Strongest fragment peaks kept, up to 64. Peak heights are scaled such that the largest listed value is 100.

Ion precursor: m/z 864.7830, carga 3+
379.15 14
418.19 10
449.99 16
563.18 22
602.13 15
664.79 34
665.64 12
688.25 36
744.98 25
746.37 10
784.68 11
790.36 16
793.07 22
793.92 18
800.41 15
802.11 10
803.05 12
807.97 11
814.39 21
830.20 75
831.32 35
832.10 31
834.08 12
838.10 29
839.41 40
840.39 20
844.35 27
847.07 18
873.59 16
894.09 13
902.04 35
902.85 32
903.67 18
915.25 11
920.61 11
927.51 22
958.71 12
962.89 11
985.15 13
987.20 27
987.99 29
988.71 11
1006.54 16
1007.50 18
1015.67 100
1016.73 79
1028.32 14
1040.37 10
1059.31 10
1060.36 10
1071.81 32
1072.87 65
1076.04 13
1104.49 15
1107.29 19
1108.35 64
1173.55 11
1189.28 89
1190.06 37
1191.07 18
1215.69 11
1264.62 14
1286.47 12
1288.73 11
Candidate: (+57.02)-SAYALGGLGSGIC(+57.02)PNKETLIDLGTK
ID confidence: 75%
Measured neutral mass: 2591.327 Da
Interpreted peaks: b3 = 379.15 | y4 = 418.19 | b5 = 563.18 | y12²⁺ = 664.79 | y13²⁺ = 744.98 | b8 = 790.36 | y15²⁺ = 830.20 | y16²⁺ = 873.59 | y17²⁺ = 902.04 | y18²⁺ = 958.71 | y19²⁺ = 987.20 | y20²⁺ = 1015.67 | y21²⁺ = 1071.81 | b12 = 1104.49 | b23²⁺ = 1173.55 | y23²⁺ = 1189.28 | b13 = 1264.62

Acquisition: Proteins were proteolysed with trypsin. Fragmentation method: CID. Fragment masses are of low resolution, good to about 0.5 m/z.